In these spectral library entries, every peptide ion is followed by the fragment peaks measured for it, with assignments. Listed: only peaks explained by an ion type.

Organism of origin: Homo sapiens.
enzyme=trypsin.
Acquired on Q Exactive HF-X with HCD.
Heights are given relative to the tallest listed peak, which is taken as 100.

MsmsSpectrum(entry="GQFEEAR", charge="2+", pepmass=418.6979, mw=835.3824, ions={84.045: (19.1, "Imm-E-H2O"), 101.071: (14.4, "Imm-Q"), 102.055: (14.7, "Imm-E"), 112.087: (14.4, "Imm-R-NH3"), 120.081: (34.0, "Imm-F"), 157.108: (9.9, "y1-H2O"), 158.092: (16.9, "a2"), 169.061: (22.5, "b2-NH3"), 175.119: (100.0, "y1"), 186.087: (27.3, "b2"), 246.155: (12.6, "y2"), 375.196: (9.7, "y3"), 504.238: (13.1, "y4"), 651.306: (20.3, "y5")})
Match probability: 98%

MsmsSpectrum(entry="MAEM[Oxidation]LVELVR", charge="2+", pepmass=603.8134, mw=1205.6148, ions={84.045: (8.8, "Imm-E-H2O"), 86.097: (100.0, "Imm-L/I"), 102.055: (18.4, "Imm-E"), 104.053: (5.9, "Imm-M"), 175.089: (3.4, "a2"), 175.119: (9.2, "y1"), 203.083: (2.4, "b2"), 387.268: (2.3, "y3"), 516.309: (3.0, "y4"), 728.461: (2.3, "y6")})
Match probability: 95%

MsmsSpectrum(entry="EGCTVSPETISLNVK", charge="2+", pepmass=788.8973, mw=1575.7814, ions={129.102: (41.5, "y1-H2O"), 130.086: (12.5, "y1-NH3"), 147.112: (25.5, "y1"), 159.077: (11.3, "a2"), 187.071: (14.2, "b2"), 272.070: (9.2, "b3-H2O"), 290.080: (13.5, "b3"), 360.223: (14.4, "y3"), 373.116: (38.9, "b4-H2O"), 391.126: (13.8, "b4"), 472.184: (26.9, "b5-H2O"), 473.306: (8.7, "y4"), 500.786: (15.9, "y9 2+"), 559.217: (16.6, "b6-H2O"), 560.339: (30.0, "y5"), 774.464: (13.7, "y7"), 1000.568: (98.0, "y9"), 1087.598: (100.0, "y10"), 1186.675: (16.4, "y11")})
Match probability: 99%